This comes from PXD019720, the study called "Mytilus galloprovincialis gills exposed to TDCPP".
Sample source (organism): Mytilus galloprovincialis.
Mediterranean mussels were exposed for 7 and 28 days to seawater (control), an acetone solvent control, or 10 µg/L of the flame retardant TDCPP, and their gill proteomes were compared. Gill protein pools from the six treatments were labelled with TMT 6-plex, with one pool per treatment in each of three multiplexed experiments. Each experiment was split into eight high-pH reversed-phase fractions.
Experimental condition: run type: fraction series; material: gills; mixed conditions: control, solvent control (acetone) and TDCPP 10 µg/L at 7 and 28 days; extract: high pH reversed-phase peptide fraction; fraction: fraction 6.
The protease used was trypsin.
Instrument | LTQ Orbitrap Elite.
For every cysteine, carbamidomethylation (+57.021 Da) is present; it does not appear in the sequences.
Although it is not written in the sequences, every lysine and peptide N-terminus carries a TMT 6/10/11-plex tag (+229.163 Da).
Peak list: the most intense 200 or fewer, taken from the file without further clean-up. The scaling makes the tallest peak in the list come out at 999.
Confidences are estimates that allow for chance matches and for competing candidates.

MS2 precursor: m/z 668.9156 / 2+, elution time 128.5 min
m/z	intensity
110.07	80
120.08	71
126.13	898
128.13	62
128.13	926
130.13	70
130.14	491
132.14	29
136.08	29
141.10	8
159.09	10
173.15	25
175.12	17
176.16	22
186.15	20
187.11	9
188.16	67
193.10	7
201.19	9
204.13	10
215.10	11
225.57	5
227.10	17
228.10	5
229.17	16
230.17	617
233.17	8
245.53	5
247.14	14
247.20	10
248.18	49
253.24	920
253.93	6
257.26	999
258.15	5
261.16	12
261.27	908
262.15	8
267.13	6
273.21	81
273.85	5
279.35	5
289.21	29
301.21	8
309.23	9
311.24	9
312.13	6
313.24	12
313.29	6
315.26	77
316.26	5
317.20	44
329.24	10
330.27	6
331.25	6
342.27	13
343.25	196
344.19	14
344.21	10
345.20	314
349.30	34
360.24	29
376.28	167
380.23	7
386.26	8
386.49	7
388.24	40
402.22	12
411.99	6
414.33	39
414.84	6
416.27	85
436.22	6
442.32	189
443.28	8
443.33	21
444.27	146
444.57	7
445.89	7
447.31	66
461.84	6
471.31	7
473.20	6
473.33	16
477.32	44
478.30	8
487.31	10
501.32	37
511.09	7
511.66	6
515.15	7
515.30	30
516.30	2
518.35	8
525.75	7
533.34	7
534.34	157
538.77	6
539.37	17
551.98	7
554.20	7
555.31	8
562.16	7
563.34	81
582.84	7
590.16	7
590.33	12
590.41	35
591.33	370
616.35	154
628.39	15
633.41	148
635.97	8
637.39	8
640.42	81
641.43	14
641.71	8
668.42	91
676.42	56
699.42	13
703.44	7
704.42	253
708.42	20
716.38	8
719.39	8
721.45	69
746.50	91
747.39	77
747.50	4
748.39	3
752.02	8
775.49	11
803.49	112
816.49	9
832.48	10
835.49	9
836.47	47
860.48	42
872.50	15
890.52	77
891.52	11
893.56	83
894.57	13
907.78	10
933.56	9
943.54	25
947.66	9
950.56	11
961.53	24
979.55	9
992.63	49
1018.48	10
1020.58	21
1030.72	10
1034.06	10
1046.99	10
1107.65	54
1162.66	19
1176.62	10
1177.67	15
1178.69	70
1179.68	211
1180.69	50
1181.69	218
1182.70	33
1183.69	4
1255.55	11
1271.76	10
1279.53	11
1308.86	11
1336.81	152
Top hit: DVFIVSAK (confidence 99%)
Modified residues: only the fixed ones
Monoisotopic mass: 1335.8168 Da
Error: -0.1 ppm
Share of listed intensity explained: 47%
Bond coverage: 7 of 7
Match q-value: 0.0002
Order taken from the database: none
Marked peaks:
y1+: 376.28
y2+: 447.31
y3+: 534.34
y4+: 633.41
y5+: 746.50
y6+: 893.56
y7+: 992.63
b1+: 345.20
b2+: 444.27
b3+: 591.33
b4+: 704.42
b5+: 803.49
b6+: 890.52
b6-H2O+: 872.50
b7-H2O+: 943.54
a1+: 317.20
a2+: 416.27
a3+: 563.34
a4+: 676.42
a5+: 775.49
int VSA: 258.15
imm. F: 120.08
tag ion: 230.17
tag reporter: 126.13
tag reporter: 128.13
tag reporter: 128.13
tag reporter: 130.13
tag reporter: 130.14
y5+ iso1: 747.50
b6+ iso1: 891.52
y6+ iso1: 894.57